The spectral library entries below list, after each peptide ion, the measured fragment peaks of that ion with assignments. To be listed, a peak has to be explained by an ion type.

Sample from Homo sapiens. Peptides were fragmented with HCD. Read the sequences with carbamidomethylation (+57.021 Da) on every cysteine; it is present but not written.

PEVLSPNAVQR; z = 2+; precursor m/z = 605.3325
[
227.103 : 100 "b2"
326.171 : 48 "b3"
199.108 : 44 "a2"
175.119 : 24 "y1"
303.179 : 6 "y2"
439.260 : 6 "b4"
286.152 : 5 "y2-NH3"
473.291 : 4 "y4"
283.142 : 4 "int(PNA)"
411.264 : 4 "a4"
382.213 : 4 "int(PNAV)"
285.157 : 3 "int(NAV)"
526.295 : 3 "b5"
342.694 : 3 "y6^2+"
596.337 : 3 "prec-H2O^2+"
]
Probability correct: 99%

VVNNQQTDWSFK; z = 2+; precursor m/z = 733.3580
[
171.149 : 100 "a2"
1267.564 : 94 "y10"
911.429 : 86 "y7"
783.369 : 83 "y6"
567.292 : 82 "y4"
129.102 : 47 "y1-H2O"
199.144 : 46 "b2"
1153.520 : 39 "y9"
1022.459 : 37 "y8-NH3"
147.112 : 36 "y1"
682.310 : 35 "y5"
294.179 : 31 "y2"
357.150 : 26 "int(NNQ)"
381.212 : 25 "y3"
120.081 : 23 "immonium F"
]
Probability correct: 99%

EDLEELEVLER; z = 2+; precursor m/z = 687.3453
[
758.444 : 100 "y6"
887.487 : 86 "y7"
645.359 : 79 "y5"
516.316 : 67 "y4"
1016.529 : 47 "y8"
175.120 : 47 "y1"
417.247 : 43 "y3"
245.078 : 43 "b2"
243.135 : 41 "int(LE)"
227.067 : 32 "b2-H2O"
340.151 : 26 "b3-H2O"
304.163 : 26 "y2"
259.094 : 23 "int(EE)"
869.478 : 21 "y7-H2O"
372.176 : 17 "int(LEE)"
215.140 : 16 "int(LE-CO)"
998.511 : 16 "y8-H2O"
241.083 : 16 "int(EE-H2O)"
358.161 : 13 "b3"
201.124 : 13 "int(DL-CO)"
354.167 : 13 "int(LEE-H2O)"
627.350 : 13 "y5-H2O"
598.236 : 12 "b5-H2O"
229.119 : 11 "int(DL)"
469.193 : 11 "b4-H2O"
217.083 : 8 "a2"
400.221 : 7 "y3-NH3"
287.135 : 7 "y2-NH3"
158.093 : 5 "y1-NH3"
225.124 : 3 "int(LE-H2O)"
342.204 : 3 "int(LEV)"
487.207 : 3 "b4"
471.244 : 2 "int(ELEV)"
499.290 : 2 "y4-NH3"
213.162 : 2 "int(VL)"
]
Probability correct: 99%

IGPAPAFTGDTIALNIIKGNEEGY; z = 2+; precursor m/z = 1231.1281
[
2123.064 : 100 "y20"
796.347 : 96 "y7"
1807.919 : 75 "y17"
1320.671 : 72 "y12"
1706.844 : 63 "y16"
1062.039 : 59 "y20^2+"
1136.556 : 57 "y10"
909.435 : 49 "y8"
311.207 : 49 "a4"
268.165 : 43 "b3"
226.118 : 36 "int(GPA)"
339.202 : 36 "b4"
1534.814 : 33 "y14"
1146.592 : 31 "y22^2+ iso1"
1249.639 : 20 "y11"
1954.957 : 20 "y18"
1146.082 : 19 "y22^2+"
1022.520 : 17 "y9"
1053.529 : 17 "y20-NH3^2+"
1212.620 : 17 "b13"
1222.615 : 17 "prec-NH3^2+"
316.166 : 15 "int(PAF)"
169.098 : 12 "int(PA)"
1649.811 : 12 "y15"
654.358 : 10 "b7"
507.295 : 10 "b6"
337.187 : 10 "int(PAPA)"
228.136 : 7 "int(LN)"
]
Probability correct: 99%